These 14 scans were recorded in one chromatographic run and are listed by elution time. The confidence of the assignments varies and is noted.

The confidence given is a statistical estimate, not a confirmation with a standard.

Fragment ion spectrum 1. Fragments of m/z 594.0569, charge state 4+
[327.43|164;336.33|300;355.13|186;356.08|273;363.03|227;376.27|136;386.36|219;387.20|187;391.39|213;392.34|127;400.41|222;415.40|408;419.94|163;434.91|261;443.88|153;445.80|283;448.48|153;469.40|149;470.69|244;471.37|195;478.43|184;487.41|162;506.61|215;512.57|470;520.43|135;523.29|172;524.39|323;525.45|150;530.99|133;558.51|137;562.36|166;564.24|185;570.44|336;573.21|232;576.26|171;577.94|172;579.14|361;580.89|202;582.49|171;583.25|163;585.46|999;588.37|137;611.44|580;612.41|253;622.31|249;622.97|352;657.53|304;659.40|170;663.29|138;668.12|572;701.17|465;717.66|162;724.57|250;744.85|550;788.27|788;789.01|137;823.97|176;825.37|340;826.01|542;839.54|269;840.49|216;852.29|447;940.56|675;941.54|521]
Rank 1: K(tmt)PTDGASSSNC(cam)VTDISHLVR
How sure: 0.90
Competing matches: none close
Peaks accounted for: 788.27 = y14(2+), 940.56 = y8, 611.44 = y5, 668.12 = b11(2+), 744.85 = y13(2+), 941.54 = y8 isotope, 701.17 = y12(2+), 852.29 = y16(2+), 825.37 = b14(2+), 524.39 = y4, 657.53 = y11(2+), 336.33 = b4(2+), 839.54 = y7, 612.41 = y5 isotope, 724.57 = y6, 400.41 = b6(2+), 487.41 = b8(2+), 717.66 = b12(2+), 443.88 = b7(2+), 525.45 = y4 isotope, 530.99 = b9(2+)

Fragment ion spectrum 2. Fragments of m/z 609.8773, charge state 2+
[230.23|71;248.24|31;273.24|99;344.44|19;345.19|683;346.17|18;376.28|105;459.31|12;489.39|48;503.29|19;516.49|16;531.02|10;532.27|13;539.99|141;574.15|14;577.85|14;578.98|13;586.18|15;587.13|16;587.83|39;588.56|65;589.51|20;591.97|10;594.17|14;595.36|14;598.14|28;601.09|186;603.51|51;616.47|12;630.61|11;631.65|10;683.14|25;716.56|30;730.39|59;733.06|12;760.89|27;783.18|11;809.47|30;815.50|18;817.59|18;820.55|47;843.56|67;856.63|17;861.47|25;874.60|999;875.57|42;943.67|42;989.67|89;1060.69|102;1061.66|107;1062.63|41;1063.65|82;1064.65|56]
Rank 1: (tmt)-N(deam)GTLNIK(tmt)
How sure: 0.99
Competing matches: none close
Peaks accounted for: 874.60 = y6, 345.19 = b1, 601.09 = parent-H2O(2+), 376.28 = y1, 843.56 = b6, 730.39 = b5, 603.51 = y3, 489.39 = y2, 875.57 = y6 isotope, 716.56 = y4

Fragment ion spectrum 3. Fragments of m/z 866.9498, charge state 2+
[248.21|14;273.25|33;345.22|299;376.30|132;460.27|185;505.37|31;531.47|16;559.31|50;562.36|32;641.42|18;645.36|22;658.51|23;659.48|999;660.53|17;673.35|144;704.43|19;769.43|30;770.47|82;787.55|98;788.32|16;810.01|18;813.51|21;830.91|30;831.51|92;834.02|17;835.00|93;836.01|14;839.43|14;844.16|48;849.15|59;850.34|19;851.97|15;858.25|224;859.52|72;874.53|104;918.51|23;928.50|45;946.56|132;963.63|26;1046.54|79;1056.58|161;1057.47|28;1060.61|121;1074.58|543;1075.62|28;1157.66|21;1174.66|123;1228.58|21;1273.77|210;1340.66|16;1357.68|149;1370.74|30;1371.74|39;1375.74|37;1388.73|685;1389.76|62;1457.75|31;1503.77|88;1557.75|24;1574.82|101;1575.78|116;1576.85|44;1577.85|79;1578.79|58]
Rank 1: (tmt)-N(deam)DVNWSQPGEK(tmt)
How sure: 0.99
Competing matches: none close
Peaks accounted for: 659.48 = y4, 1388.73 = y10, 1074.58 = b7, 345.22 = b1, 858.25 = parent-H2O(2+), 1273.77 = y9, 460.27 = b2, 1056.58 = b7-H2O, 1357.68 = b10, 673.35 = b4, 946.56 = b6, 376.30 = y1, 1174.66 = y8, 1060.61 = y7, 874.53 = y6, 787.55 = y5, 831.51 = a5, 770.47 = y5-NH3, 1046.54 = a7, 859.52 = b5, 1389.76 = y10 isotope, 559.31 = b3, 928.50 = b6-H2O, 1371.74 = y10-NH3, 562.36 = y3, 505.37 = y2, 1370.74 = y10-H2O, 769.43 = y5-H2O, 1075.62 = b7 isotope, 918.51 = a6, 645.36 = a4, 1157.66 = y8-NH3, 1228.58 = b9, 641.42 = y4-H2O, 660.53 = y4 isotope, 1340.66 = b10-NH3

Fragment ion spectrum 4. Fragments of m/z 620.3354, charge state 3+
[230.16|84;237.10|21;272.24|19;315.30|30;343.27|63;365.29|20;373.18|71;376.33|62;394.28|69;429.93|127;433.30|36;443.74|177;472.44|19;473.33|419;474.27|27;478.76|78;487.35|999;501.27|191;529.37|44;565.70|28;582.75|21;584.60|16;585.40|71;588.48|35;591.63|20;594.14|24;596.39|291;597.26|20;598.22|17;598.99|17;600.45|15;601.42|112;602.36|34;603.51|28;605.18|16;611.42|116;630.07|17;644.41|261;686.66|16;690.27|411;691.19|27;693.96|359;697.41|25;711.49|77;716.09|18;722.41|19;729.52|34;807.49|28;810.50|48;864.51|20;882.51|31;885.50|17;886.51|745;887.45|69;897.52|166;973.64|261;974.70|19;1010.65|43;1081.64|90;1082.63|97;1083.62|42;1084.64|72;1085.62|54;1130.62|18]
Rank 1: (tmt)-C(cam)N(deam)GQPVPFQQPK(tmt)
How sure: 0.90
Competing matches: (tmt)-C(cam)NGQ(deam)PVPFQQPK(tmt) (prob. 0.05)
These differ only in where the modification sits.
Peaks accounted for for the first candidate: 487.35 = y6(2+), 886.51 = b6, 473.33 = y2, 690.27 = b4, 693.96 = b10(2+), 973.64 = y6, 443.74 = b6(2+), 601.42 = y3, 711.49 = y4-H2O, 585.40 = y8(2+), 887.45 = b6 isotope, 376.33 = y1, 729.52 = y4, 602.36 = y3 isotope, 691.19 = b4 isotope, 474.27 = y2 isotope, 365.29 = y4(2+), 974.70 = y6 isotope, 1130.62 = b8

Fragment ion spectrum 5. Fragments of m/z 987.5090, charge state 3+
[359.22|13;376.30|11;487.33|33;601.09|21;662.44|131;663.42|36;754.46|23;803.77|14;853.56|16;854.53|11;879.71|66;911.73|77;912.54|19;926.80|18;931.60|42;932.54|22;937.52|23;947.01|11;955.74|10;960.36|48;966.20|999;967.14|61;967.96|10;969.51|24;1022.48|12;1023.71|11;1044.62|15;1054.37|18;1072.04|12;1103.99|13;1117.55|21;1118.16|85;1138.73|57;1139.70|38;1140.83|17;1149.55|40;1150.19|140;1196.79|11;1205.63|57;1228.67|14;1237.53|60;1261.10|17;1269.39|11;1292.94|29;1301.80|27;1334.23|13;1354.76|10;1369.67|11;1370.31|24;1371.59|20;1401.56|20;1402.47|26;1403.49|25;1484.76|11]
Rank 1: (tmt)-EQPAVVGLDSEEM(ox)ERLPGDASQK(tmt) at M+1
How sure: 0.95
Competing matches: none close
Peaks accounted for: 662.44 = y4, 911.73 = y14(2+), 1138.73 = b9, 931.60 = y7, 1149.55 = b19(2+), 1139.70 = b9 isotope, 663.42 = y4 isotope, 754.46 = b5, 932.54 = y7 isotope, 601.09 = y9(2+), 853.56 = b6, 1354.76 = b11

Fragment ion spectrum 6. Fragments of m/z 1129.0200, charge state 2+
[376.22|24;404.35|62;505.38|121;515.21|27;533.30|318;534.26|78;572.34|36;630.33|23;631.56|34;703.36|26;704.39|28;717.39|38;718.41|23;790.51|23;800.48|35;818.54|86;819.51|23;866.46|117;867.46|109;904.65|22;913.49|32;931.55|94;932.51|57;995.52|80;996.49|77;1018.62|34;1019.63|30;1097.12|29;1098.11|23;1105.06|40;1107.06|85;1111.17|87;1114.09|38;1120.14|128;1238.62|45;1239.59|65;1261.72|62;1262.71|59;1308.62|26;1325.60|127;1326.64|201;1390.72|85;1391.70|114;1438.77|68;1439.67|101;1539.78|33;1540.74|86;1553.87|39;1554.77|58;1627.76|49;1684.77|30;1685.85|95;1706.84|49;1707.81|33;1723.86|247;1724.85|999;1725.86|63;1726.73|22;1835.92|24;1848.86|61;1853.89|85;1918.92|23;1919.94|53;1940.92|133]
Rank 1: (tmt)-SSEPSTLSNEEYMYAYR at M+1
How sure: 0.65
Competing matches: (tmt)-SSEPSTLSN(deam)EEYMYAYR (prob. 0.30)
Either deamidation, or the instrument picked a heavier isotope.
Peaks accounted for for the first candidate: 533.30 = b3, 1723.86 = y14, 1325.60 = y10, 505.38 = a3, 866.46 = y6, 931.55 = b7, 818.54 = b6, 1390.72 = b11, 995.52 = y7, 534.26 = b3 isotope, 1438.77 = y11, 1261.72 = b10, 404.35 = b2, 1262.71 = b10 isotope, 932.51 = b7 isotope, 1706.84 = y14-NH3, 1238.62 = y9, 1553.87 = b12, 717.39 = b5, 572.34 = y4, 800.48 = b6-H2O, 1018.62 = b8, 1707.81 = y14-NH3 isotope, 1539.78 = y12, 913.49 = b7-H2O, 1684.77 = b13, 515.21 = b3-H2O, 1308.62 = y10-NH3, 703.36 = y5, 376.22 = a2, 1835.92 = y15-NH3, 819.51 = b6 isotope, 790.51 = a6, 630.33 = b4, 1918.92 = b15

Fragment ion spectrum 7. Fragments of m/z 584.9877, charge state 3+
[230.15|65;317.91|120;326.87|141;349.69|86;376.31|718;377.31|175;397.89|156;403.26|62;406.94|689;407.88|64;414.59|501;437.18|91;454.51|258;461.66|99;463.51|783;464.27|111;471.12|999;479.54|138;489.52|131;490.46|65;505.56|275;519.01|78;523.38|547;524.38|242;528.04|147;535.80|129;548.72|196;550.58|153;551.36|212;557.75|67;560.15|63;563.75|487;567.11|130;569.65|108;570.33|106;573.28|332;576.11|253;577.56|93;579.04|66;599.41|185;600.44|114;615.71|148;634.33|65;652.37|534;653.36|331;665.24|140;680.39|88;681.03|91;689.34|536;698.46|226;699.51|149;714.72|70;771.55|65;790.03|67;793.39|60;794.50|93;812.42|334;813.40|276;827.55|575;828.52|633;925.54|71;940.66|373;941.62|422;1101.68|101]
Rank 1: (tmt)-QLQVELC(cam)EM(ox)K(tmt) at M+1
How sure: 0.99
Competing matches: none close
Peaks accounted for: 471.12 = b6(2+), 463.51 = y5(2+), 376.31 = y1, 406.94 = y4(2+), 827.55 = b5, 523.38 = y2, 689.34 = b9(2+), 652.37 = y3, 414.59 = b5(2+), 940.66 = b6, 812.42 = y4, 524.38 = y2 isotope, 698.46 = b4, 599.41 = b3, 377.31 = y1 isotope, 528.04 = y6(2+), 326.87 = y3(2+), 577.56 = y7(2+), 794.50 = y4-H2O, 519.01 = y6-H2O(2+), 925.54 = y5, 634.33 = y3-H2O

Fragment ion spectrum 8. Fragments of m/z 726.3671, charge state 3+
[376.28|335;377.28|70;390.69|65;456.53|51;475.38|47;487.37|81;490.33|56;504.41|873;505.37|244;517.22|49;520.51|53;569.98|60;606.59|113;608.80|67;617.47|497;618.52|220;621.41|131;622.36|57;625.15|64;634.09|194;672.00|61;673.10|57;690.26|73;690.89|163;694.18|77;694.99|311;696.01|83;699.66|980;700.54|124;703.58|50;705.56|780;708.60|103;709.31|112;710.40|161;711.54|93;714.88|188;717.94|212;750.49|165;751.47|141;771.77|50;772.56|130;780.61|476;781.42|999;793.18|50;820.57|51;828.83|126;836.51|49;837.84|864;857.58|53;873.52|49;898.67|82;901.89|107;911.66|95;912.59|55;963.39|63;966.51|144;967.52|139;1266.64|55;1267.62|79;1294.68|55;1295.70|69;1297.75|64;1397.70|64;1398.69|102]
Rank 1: (tmt)-EYVESEN(deam)GQMYIQK(tmt)
How sure: 0.85
Competing matches: none close
Peaks accounted for: 699.66 = b10(2+), 504.41 = y2, 837.84 = b12(2+), 705.56 = y10-H2O(2+), 617.47 = y3, 780.61 = y4, 376.28 = y1, 505.37 = y2 isotope, 618.52 = y3 isotope, 634.09 = b9(2+), 750.49 = b4, 966.51 = b6, 621.41 = b3, 828.83 = y12(2+) or b12-H2O(2+), 606.59 = y8(2+), 911.66 = y5, 487.37 = y2-NH3, 377.28 = y1 isotope, 1397.70 = b10, 569.98 = b8(2+), 622.36 = b3 isotope, 912.59 = y5 isotope, 1266.64 = b9, 520.51 = y6(2+), 456.53 = y5(2+)

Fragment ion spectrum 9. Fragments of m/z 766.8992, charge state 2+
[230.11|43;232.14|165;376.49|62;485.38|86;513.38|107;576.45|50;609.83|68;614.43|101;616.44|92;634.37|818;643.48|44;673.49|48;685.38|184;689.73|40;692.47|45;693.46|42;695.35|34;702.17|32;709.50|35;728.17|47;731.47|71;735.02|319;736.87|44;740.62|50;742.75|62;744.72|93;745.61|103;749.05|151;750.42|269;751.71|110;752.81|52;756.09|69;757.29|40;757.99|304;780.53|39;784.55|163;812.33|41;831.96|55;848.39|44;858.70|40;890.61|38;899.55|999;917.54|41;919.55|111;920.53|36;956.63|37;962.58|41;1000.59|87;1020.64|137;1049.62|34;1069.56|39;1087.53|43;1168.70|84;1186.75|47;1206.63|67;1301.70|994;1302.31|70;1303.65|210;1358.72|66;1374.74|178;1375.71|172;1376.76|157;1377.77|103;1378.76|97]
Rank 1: (tmt)-PWTAVDTSVDGR
How sure: 0.99
Competing matches: none close
Peaks accounted for: 899.55 = b6, 1301.70 = b10, 634.37 = y6, 757.99 = parent-H2O(2+), 685.38 = b4, 232.14 = y2, 784.55 = b5, 1020.64 = y10, 919.55 = y9, 513.38 = b2, 614.43 = b3, 616.44 = y6-H2O, 1000.59 = b7, 485.38 = a2, 1168.70 = b9-H2O, 731.47 = y7-H2O, 1206.63 = y11, 1358.72 = b11, 1186.75 = b9, 848.39 = y8, 1087.53 = b8, 1069.56 = b8-H2O, 920.53 = y9 isotope

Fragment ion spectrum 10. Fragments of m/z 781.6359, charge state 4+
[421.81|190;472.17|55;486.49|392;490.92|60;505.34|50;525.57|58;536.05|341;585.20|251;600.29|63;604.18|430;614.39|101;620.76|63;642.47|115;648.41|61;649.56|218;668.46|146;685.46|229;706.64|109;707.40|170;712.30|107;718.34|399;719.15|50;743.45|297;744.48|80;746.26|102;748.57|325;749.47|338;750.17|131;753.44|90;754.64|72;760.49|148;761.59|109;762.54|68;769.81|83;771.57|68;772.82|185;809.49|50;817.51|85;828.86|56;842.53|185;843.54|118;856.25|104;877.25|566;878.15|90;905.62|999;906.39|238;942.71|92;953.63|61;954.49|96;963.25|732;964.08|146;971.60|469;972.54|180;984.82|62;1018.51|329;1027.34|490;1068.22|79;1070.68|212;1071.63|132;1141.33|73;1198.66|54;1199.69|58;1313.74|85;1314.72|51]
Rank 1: (tmt)-ELAAEVEVQDGPNEDGEMFM(ox)RPGK(tmt) at M+1
How sure: 0.50
Competing matches: (tmt)-ELAAEVEVQDGPNEDGEM(ox)FMRPGK(tmt) at M+1 (prob. 0.45)
These differ only in where the modification sits.
Peaks accounted for for the first candidate: 905.62 = y14(2+), 963.25 = y15(2+), 877.25 = y13(2+), 1027.34 = y16(2+), 971.60 = b7, 604.18 = y14(3+), 718.34 = y17(3+), 486.49 = b7(2+), 536.05 = b8(2+), 743.45 = b5, 585.20 = y13(3+), 649.56 = y9(2+), 1070.68 = b8, 842.53 = b6, 972.54 = b7 isotope, 668.46 = y4-H2O, 1071.63 = b8 isotope, 843.54 = b6 isotope, 642.47 = y15(3+), 856.25 = b14(2+), 614.39 = b4, 1313.74 = b10, 744.48 = b5 isotope, 1141.33 = y18(2+), 771.57 = y11(2+), 953.63 = b7-H2O, 490.92 = y6(2+), 472.17 = b2, 1198.66 = b9, 1314.72 = b10 isotope

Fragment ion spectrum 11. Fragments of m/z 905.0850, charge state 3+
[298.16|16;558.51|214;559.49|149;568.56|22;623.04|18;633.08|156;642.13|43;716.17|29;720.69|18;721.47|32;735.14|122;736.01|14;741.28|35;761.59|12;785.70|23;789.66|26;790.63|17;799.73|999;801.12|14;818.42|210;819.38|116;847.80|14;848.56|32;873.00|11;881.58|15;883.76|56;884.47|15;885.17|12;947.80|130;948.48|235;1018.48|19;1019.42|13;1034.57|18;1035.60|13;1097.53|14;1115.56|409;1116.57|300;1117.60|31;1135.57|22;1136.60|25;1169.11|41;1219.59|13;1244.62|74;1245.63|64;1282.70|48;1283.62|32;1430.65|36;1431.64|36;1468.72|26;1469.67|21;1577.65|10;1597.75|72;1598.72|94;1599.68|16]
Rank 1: (tmt)-HYC(cam)AC(cam)LTFWEPAEPSQETTR at M+1
How sure: 0.98
Competing matches: none close
Peaks accounted for: 799.73 = b10(2+), 1115.56 = y10, 1116.57 = y10 isotope, 558.51 = y10(2+), 818.42 = y7, 633.08 = b8-H2O(2+), 947.80 = b13(2+), 735.14 = b9(2+), 819.38 = y7 isotope, 1244.62 = y11, 1597.75 = b10, 1245.63 = y11 isotope, 883.76 = b12(2+), 1282.70 = b8, 642.13 = b8(2+), 1430.65 = y12, 1431.64 = y12 isotope, 721.47 = y6, 1283.62 = b8 isotope, 716.17 = y12(2+), 789.66 = y13(2+), 1468.72 = b9, 568.56 = b7(2+), 1135.57 = b7, 1469.67 = b9 isotope, 1018.48 = y9, 1019.42 = y9 isotope

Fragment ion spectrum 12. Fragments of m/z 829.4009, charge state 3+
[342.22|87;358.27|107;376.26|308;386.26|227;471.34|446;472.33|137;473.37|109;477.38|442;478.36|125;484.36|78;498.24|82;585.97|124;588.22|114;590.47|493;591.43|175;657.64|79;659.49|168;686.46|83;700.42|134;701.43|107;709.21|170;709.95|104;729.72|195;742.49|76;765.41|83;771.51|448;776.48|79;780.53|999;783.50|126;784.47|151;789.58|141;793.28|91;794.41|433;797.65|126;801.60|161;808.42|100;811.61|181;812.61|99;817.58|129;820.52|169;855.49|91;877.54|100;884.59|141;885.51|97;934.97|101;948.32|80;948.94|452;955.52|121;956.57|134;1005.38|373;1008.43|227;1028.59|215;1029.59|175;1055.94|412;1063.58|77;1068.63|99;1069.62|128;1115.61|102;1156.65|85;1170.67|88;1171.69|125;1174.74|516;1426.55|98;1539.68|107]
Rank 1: (tmt)-QIPNSC(cam)VSGC(cam)C(cam)C(cam)GWLTK(tmt) at M+1
How sure: 0.75
Competing matches: (tmt)-QIPN(deam)SC(cam)VSGC(cam)C(cam)C(cam)GWLTK(tmt) (prob. 0.20)
Either deamidation, or the instrument picked a heavier isotope.
Peaks accounted for for the first candidate: 590.47 = y3, 471.34 = b2, 477.38 = y2, 1055.94 = b16(2+), 1005.38 = b15(2+), 376.26 = y1, 1008.43 = y15(2+), 1028.59 = b7, 729.72 = y10(2+), 1029.59 = b7 isotope, 591.43 = y3 isotope, 472.33 = b2 isotope, 478.36 = y2 isotope, 358.27 = b1, 1115.61 = b8, 855.49 = b13(2+), 948.32 = b14(2+), 776.48 = y4, 657.64 = y8(2+)

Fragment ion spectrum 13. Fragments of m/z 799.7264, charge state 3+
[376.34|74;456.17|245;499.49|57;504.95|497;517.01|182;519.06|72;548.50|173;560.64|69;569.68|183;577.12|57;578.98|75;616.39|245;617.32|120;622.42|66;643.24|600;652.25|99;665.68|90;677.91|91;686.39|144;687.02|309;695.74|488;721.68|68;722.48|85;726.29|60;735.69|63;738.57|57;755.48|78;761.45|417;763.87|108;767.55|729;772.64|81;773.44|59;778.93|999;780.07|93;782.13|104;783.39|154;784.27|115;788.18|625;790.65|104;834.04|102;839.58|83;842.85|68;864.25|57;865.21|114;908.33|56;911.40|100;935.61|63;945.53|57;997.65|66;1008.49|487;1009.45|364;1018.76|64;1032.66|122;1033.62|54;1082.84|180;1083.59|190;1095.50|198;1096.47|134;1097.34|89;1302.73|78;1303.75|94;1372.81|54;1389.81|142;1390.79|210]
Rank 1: (tmt)-LIPNATGTGTFSPGAS(ph)PGSEAR
How sure: 0.90
Competing matches: none close
Peaks accounted for: 767.55 = parent-H3PO4(3+), 643.24 = b11-H2O(2+), 504.95 = y10(2+), 695.74 = b12(2+), 1008.49 = y10, 1009.45 = y10 isotope, 616.39 = y6, 1095.50 = y11, 548.50 = y11(2+), 783.39 = y7, 686.39 = b12-H2O(2+), 1389.81 = b12, 1096.47 = y11 isotope, 617.32 = y6 isotope, 911.40 = y9, 652.25 = b11(2+) or y14-H3PO4(2+), 839.58 = b6, 772.64 = b14(2+), 997.65 = b8, 738.57 = b5, 1372.81 = b12-NH3

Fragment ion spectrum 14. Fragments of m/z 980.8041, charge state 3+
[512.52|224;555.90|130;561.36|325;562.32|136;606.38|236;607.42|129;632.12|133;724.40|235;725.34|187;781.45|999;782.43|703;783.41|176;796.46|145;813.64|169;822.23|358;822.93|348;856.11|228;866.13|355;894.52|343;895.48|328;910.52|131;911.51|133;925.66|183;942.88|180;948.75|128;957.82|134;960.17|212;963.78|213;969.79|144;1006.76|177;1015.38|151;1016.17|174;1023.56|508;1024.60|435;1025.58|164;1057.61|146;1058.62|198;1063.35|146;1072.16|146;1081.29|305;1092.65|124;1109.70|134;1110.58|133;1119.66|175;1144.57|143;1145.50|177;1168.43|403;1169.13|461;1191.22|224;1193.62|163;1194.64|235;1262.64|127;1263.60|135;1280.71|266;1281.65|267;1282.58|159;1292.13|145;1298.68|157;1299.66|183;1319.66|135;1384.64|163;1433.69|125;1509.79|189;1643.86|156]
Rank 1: (tmt)-S(ph)TGQLNLSTSPINSSSYLGYNSNAR
How sure: 0.70
Competing matches: (tmt)-ST(ph)GQLNLSTSPINSSSYLGYNSNAR (prob. 0.20)
These differ only in where the modification sits.
Peaks accounted for for the first candidate: 781.45 = y7, 1023.56 = b7, 822.23 = y15(2+), 894.52 = y8, 561.36 = y5, 1281.65 = b10-NH3, 1280.71 = b10-H2O, 724.40 = y6, 1194.64 = b9-NH3, 925.66 = b7-H3PO4, 1016.17 = y19(2+), 1193.62 = y22(2+) or b9-H2O, 1282.58 = b10-NH3 isotope, 1298.68 = b10, 1057.61 = y9, 796.46 = b5, 1144.57 = y10, 562.32 = y5 isotope, 910.52 = b6, 1092.65 = b8-H2O

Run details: The biological material was derived from Homo sapiens. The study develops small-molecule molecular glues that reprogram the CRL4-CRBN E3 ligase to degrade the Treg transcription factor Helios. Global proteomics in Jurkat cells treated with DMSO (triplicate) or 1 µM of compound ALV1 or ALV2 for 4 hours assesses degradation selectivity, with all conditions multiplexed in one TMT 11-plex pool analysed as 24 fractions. The sample: run type: fraction series; strain: Jurkat; material: cells; health: T-cell acute lymphoblastic leukemia cell line; time: 4 hours; tmt channels: vehicle (DMSO) x3, ALV1 1 µM, ALV2 1 µM; fraction: 10. Cleavage enzyme: trypsin. Acquisition: CID on Orbitrap Fusion Lumos. Fragments were measured at unit resolution, so match them within 0.5 m/z.